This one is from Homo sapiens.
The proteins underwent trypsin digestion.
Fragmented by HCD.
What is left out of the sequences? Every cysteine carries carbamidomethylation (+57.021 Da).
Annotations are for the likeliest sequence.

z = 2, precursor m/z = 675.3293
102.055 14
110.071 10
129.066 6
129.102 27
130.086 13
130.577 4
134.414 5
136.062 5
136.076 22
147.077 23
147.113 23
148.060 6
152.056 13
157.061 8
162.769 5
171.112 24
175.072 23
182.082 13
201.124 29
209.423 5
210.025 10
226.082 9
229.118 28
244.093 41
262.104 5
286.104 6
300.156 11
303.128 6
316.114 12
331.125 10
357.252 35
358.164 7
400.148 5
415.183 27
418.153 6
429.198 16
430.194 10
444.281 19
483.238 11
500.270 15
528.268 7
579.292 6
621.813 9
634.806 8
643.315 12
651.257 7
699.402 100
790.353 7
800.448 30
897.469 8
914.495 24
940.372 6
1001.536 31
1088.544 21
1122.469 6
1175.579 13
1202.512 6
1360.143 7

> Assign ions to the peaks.
699.402 (y_7) | 244.093 (b_3-H2O) | 357.252 (y_3) | 1001.536 (y_10) | 800.448 (y_8) | 129.102 (y_1-H2O) | 914.495 (y_9) | 175.072 (b_2) | 147.077 (a_2) | 147.113 (y_1) | 1088.544 (y_11) | 444.281 (y_4) | 1175.579 (y_12) | 130.086 (y_1-NH3) | 331.125 (b_4-H2O) | 157.061 (b_2-H2O) | 897.469 (y_9-NH3) | 651.257 (b_7) | 579.292 (y_12-H2O++) | 303.128 (internal-SNT) | 418.153 (b_5-H2O) | 262.104 (b_3)

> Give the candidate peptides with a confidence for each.
1. SSSSSNTPSASPLK (99%)

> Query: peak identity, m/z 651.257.
The signal at m/z 651.257 is annotated b_7: the first 7 residues (SSSSSNT), charge 1+.